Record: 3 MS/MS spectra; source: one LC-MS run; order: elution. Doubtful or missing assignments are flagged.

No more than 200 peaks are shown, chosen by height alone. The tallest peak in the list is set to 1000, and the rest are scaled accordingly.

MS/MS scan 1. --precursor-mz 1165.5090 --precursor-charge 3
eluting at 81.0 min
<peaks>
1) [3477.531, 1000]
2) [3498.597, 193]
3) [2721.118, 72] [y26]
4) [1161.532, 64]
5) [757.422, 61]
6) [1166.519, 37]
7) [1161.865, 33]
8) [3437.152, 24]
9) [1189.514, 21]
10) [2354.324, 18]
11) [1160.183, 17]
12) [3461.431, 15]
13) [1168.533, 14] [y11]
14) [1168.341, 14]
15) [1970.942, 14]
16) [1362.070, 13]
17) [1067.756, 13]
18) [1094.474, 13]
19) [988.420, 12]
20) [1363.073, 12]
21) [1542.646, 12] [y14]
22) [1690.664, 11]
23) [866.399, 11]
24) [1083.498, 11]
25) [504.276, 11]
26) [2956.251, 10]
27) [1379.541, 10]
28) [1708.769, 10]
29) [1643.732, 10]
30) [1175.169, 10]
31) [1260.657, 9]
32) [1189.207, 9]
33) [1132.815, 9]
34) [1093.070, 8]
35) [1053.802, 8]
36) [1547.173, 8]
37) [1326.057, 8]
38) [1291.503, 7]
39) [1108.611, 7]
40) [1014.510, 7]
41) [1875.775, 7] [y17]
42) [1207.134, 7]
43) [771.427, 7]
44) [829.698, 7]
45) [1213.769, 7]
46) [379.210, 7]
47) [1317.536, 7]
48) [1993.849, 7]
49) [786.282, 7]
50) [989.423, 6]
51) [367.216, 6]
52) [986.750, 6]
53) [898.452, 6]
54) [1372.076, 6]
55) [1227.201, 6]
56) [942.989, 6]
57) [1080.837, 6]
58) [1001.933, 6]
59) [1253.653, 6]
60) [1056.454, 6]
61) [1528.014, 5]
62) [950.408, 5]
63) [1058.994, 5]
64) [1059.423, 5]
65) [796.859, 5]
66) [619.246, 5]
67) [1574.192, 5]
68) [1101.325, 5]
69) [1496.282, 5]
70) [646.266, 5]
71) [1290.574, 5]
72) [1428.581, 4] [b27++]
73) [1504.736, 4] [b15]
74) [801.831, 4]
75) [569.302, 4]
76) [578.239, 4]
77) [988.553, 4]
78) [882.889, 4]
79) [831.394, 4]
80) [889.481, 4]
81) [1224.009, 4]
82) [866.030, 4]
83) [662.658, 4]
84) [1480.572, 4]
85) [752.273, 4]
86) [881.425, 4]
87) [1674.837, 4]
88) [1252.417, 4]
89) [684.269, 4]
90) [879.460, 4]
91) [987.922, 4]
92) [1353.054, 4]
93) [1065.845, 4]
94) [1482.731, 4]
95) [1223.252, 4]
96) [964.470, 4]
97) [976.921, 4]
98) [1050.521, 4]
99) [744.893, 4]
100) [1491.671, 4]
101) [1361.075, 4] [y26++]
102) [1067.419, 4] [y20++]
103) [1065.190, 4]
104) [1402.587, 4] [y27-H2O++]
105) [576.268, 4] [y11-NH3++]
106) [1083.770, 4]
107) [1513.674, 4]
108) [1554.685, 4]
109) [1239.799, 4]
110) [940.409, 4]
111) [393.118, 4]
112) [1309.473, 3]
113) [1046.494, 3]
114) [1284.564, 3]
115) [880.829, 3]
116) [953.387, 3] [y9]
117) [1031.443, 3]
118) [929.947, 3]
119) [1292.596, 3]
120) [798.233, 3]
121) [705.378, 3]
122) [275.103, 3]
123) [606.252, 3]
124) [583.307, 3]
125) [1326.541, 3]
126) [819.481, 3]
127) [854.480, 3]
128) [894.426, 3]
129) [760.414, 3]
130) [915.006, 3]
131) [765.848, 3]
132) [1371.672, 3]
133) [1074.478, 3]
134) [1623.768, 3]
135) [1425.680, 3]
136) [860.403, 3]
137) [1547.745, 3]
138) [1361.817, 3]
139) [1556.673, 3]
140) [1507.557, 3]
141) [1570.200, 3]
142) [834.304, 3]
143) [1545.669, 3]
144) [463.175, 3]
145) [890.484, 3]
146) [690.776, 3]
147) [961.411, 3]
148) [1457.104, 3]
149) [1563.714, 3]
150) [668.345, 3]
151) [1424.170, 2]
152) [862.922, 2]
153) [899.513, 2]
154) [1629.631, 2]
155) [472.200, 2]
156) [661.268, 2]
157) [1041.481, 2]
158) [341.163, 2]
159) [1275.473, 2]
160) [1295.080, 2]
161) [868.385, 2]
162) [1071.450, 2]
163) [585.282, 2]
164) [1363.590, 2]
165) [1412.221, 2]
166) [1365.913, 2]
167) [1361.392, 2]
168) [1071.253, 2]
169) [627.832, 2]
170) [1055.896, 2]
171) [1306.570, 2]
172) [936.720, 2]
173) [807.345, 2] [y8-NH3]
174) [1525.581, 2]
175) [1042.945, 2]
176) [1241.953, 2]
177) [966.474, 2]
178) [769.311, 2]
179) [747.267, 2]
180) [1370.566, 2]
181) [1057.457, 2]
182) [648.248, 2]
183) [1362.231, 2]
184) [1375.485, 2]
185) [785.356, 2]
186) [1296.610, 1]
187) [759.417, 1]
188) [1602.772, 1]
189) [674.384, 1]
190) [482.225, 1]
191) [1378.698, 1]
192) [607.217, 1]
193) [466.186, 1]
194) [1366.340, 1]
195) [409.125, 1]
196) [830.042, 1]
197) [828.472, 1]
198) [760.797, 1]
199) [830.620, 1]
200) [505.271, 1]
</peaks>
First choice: LAMNQNTDKISGSGSNSDMMENSKEEGTSSSEK at M+1, 50%

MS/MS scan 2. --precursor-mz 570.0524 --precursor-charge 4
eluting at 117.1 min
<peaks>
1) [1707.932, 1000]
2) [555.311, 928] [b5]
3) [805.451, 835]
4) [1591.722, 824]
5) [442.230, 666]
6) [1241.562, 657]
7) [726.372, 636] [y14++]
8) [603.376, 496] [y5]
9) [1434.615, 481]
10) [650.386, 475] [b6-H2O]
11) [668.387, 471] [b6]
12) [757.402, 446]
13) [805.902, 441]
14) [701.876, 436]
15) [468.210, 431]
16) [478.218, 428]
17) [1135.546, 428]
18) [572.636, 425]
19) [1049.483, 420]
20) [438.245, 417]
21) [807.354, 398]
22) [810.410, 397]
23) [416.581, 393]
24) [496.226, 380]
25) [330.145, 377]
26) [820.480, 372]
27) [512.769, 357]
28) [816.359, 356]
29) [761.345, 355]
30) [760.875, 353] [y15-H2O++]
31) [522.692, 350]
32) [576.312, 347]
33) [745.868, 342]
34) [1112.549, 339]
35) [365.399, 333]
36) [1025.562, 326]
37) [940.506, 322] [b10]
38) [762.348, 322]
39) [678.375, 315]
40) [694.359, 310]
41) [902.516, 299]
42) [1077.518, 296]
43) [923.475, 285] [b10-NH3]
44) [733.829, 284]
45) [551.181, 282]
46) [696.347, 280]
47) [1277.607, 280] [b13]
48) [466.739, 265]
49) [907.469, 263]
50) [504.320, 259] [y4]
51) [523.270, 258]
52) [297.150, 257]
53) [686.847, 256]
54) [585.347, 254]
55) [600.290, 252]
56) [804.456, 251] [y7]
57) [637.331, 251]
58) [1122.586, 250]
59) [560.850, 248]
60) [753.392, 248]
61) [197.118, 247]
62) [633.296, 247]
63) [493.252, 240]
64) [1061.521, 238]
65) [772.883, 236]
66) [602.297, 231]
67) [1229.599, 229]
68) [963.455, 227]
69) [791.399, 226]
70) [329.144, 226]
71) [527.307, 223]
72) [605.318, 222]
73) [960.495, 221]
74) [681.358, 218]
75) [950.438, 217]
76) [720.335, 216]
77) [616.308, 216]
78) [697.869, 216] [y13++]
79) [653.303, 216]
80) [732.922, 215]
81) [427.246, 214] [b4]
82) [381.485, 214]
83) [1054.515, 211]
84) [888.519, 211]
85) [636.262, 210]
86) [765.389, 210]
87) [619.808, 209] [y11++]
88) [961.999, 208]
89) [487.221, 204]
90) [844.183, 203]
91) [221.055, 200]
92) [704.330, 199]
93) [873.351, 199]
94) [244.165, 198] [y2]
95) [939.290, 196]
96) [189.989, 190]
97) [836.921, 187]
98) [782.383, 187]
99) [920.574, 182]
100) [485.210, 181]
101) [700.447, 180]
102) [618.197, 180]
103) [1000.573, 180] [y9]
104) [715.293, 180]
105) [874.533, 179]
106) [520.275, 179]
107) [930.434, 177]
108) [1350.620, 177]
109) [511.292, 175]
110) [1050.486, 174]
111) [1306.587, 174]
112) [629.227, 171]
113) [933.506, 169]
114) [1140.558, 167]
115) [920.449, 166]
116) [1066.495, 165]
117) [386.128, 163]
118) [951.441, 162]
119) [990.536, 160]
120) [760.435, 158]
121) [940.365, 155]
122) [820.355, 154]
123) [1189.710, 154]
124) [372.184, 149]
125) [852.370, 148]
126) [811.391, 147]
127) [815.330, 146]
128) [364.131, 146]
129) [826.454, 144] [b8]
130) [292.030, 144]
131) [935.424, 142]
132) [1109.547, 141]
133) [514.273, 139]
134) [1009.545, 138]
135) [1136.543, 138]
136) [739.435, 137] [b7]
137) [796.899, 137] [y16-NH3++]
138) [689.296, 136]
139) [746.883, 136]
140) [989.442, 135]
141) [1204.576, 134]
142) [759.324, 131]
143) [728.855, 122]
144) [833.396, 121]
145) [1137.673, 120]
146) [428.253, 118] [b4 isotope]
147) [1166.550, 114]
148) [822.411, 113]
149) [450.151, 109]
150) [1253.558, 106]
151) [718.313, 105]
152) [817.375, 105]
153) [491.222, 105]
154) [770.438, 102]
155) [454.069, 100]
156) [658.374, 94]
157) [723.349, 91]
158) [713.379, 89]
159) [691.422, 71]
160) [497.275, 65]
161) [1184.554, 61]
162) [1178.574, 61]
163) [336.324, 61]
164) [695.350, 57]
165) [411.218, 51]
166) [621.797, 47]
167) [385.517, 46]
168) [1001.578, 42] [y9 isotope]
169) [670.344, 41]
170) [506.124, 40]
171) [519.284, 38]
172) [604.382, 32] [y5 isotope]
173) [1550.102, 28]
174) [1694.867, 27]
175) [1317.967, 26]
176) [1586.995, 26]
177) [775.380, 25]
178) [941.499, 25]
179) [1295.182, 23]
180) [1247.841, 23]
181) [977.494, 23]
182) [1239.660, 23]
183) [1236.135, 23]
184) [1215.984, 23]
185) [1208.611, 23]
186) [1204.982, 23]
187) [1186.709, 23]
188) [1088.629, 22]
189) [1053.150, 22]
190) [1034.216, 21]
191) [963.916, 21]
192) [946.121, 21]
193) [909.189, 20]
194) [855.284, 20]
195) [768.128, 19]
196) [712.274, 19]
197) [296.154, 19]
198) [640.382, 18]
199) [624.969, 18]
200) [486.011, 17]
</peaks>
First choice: LLEAQIASGGVVDPVNSVFLPK and an aluminium ion in place of three protons (+23.958 Da), position not fixed by the fragments, 40%

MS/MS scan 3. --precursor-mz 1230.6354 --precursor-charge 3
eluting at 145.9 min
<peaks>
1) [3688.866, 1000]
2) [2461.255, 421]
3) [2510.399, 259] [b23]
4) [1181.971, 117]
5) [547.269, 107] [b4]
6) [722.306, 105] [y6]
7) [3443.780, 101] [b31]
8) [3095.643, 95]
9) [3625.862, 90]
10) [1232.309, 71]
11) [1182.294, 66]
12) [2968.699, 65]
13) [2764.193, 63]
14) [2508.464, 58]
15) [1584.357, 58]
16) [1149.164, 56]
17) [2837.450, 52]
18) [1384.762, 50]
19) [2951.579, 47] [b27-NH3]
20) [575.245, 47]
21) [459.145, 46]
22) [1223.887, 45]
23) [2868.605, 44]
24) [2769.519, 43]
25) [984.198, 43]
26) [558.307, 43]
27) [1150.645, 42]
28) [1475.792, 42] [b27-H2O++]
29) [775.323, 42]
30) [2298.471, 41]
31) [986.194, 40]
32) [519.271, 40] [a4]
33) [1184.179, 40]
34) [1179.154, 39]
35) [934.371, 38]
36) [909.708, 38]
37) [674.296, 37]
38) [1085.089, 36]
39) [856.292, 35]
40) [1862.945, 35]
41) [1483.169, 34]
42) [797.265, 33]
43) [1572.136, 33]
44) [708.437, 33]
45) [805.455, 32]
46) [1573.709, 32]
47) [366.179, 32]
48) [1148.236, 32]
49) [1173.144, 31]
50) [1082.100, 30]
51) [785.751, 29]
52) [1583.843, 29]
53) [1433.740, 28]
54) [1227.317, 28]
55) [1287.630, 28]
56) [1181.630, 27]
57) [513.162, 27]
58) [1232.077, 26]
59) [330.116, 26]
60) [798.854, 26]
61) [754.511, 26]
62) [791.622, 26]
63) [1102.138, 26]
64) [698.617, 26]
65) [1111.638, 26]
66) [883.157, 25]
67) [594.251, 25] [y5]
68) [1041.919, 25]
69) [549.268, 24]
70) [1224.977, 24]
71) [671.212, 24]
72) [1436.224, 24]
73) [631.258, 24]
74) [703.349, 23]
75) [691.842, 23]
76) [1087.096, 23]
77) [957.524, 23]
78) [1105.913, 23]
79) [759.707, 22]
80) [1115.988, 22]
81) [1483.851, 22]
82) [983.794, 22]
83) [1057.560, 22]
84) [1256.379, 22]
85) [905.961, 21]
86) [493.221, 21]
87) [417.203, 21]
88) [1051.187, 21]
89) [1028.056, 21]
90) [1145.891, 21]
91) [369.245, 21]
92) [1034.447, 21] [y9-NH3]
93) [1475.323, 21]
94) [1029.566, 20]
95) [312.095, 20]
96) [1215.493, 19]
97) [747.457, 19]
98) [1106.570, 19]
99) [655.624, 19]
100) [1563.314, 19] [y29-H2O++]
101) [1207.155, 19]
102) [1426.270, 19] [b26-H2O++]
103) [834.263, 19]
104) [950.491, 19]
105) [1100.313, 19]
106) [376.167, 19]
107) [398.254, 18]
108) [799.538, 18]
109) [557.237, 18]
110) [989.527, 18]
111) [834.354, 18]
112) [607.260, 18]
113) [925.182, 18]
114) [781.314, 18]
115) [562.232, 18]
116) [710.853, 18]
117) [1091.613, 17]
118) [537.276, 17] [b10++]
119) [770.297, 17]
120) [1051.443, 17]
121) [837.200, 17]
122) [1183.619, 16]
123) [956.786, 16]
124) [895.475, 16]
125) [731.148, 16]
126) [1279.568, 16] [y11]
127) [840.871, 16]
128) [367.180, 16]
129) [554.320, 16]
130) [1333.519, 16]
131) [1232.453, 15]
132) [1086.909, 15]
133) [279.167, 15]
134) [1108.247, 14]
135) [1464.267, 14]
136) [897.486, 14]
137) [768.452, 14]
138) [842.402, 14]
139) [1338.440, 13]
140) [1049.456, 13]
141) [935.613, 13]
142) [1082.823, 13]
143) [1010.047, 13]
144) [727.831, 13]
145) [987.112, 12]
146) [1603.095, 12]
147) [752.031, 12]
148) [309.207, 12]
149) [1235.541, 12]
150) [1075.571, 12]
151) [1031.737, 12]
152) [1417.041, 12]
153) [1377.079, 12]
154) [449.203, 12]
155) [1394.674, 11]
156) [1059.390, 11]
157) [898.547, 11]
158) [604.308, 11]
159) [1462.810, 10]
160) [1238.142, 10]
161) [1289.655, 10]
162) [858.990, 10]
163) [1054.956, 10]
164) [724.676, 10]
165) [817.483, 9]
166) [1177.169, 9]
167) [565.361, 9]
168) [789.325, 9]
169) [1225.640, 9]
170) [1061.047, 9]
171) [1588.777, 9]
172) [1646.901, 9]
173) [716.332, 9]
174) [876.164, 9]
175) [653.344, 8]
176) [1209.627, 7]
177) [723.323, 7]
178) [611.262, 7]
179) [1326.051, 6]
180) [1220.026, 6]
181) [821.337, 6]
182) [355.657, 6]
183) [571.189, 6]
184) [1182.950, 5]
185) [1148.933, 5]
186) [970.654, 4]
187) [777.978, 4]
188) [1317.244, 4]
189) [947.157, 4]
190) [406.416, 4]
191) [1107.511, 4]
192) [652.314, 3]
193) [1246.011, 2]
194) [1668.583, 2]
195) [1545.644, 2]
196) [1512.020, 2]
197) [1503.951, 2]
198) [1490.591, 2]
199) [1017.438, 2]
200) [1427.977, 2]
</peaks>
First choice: YHFVPGTTAVLTQ(+0.98)TVKPLTLELVEETVQAM(+15.99)EVE, 30% / YHFVPGTTAVLTQTVKPLTLELVEETVQAM(+15.99)EVE at M+1, 20%

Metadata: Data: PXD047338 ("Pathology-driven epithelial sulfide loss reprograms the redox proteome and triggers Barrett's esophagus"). Sample organism: Homo sapiens. Recorded for this sample: material: esophageal biopsy. The digesting enzyme was trypsin. Note that the instrument was timsTOF Pro 2.